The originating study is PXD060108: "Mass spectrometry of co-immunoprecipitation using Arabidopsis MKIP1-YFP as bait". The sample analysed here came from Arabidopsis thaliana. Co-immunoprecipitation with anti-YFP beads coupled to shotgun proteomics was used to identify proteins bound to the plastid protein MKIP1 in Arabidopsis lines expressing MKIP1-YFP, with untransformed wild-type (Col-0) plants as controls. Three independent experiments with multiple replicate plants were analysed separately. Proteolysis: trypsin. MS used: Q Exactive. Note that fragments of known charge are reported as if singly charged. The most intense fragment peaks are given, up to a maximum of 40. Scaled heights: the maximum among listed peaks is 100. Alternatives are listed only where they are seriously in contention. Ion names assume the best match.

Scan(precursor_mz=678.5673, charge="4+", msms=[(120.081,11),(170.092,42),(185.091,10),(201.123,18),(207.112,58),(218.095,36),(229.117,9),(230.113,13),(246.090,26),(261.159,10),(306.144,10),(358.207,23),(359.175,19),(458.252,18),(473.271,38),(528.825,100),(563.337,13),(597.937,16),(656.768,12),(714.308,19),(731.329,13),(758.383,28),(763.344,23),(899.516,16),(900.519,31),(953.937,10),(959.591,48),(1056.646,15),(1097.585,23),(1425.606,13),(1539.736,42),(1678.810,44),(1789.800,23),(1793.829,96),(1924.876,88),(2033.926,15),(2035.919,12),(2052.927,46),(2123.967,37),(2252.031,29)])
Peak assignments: a2 (218.095); int. QT (230.113); b2 (246.090); y3-H2O (358.207); b3 (359.175); y4 (473.271); y7 (758.383); y19-H2O++ (953.937); b14 (1425.606); y18 (1793.829); y19 (1924.876); y20-NH3 (2035.919); y20 (2052.927); y21 (2123.967); y23 (2252.031)
Best hit: NMITGAAQMDGAILVVSGADGPMPQTK plus a calcium ion in place of two protons (+37.947 Da), site not determined - 0.40; else none of these - 0.60
Precursor neutral mass: 2710.240 Da